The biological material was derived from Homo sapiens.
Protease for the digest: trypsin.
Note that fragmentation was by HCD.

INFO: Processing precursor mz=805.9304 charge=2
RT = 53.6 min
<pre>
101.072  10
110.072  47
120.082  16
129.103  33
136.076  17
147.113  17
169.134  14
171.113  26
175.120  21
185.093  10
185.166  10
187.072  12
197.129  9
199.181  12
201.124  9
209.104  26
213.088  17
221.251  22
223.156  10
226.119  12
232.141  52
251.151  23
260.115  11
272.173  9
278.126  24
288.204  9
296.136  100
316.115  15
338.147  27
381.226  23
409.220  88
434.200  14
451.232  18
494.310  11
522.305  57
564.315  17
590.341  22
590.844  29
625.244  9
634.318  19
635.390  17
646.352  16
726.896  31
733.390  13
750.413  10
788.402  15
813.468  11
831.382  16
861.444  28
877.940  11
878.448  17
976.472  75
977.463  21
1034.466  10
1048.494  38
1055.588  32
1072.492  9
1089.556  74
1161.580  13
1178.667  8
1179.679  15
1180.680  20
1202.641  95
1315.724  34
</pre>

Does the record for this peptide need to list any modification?
No modification to report.

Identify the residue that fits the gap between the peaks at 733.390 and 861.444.
The distance between the peaks is 128.054, which fits the residue mass of glutamine (Q), 128.059.

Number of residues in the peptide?
A total of 15 residues.

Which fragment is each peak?
- 296.136: b3
- 1202.641: y11
- 409.220: b4
- 976.472: y9
- 1089.556: y10
- 522.305: b5
- 232.141: y2
- 110.072: immonium H
- 1315.724: y12
- 726.896: y13^2
- 861.444: y8
- 278.126: b3-H2O
- 381.226: a4
- 251.151: HL internal
- 175.120: y1
- 634.318: y6
- 635.390: b6
- 434.200: y4
- 733.390: y7
- 494.310: a5
- 223.156: HL-CO internal
- 101.072: immonium Q
- 750.413: b7
- 201.124: VT internal

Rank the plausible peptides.
ASHLLLDQVTVSDGR
Certainty: 99%

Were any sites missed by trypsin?
There are none.

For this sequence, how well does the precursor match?
With a calculated m/z of 805.9285, the error comes to +2.4 ppm.

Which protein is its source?
Cadherin EGF LAG seven-pass G-type receptor 3 (CELSR3, Q9NYQ7), residues 1833 to 1847.